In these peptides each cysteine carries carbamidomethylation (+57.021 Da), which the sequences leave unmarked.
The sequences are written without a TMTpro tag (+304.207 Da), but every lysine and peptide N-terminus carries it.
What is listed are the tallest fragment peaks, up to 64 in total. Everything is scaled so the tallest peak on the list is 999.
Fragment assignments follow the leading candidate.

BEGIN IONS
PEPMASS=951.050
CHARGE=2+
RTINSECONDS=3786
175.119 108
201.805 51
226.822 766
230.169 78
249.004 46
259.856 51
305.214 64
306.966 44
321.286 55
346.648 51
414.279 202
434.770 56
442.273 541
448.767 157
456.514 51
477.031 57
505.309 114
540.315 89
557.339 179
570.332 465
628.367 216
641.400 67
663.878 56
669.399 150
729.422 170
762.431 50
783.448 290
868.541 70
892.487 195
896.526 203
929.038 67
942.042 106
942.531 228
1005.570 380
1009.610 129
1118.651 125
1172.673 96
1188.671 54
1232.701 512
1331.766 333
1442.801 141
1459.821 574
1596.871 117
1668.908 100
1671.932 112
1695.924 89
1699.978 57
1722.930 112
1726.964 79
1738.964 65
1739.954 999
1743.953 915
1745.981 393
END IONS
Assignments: 1459.821 is y13, 442.273 is b1, 1232.701 is y11, 570.332 is b2, 1005.570 is y9, 1331.766 is y12, 783.448 is b4, 942.531 is p-17^2, 896.526 is b5, 414.279 is a1, 892.487 is y8, 557.339 is y5, 729.422 is y7, 669.399 is b3, 1442.801 is y13-17, 1009.610 is b6, 1118.651 is y10, 1596.871 is b12-17, 175.119 is y1, 942.042 is p-18^2, 1172.673 is b7, 540.315 is y5-17, 1726.964 is b13, 641.400 is a3, 305.214 is tag ion, 663.878 is b9-18^2
Ranked matches:
  HQVNILYTAPTAIR [near certain, 99%]
Molecular formula: C80[13C]7H142N22[15N]2O23 | Calculated monoisotopic mass: 1900.0855 Da | Intensity explained: 53% | Bond coverage: 9 of 13 | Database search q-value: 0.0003 | Neutral mass: 1900.085 Da | Residues whose order the peaks leave open: T8-A9, P10-I13

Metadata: Enzyme used for proteolysis: trypsin. Tandem mass spectra were obtained on Orbitrap Fusion Lumos.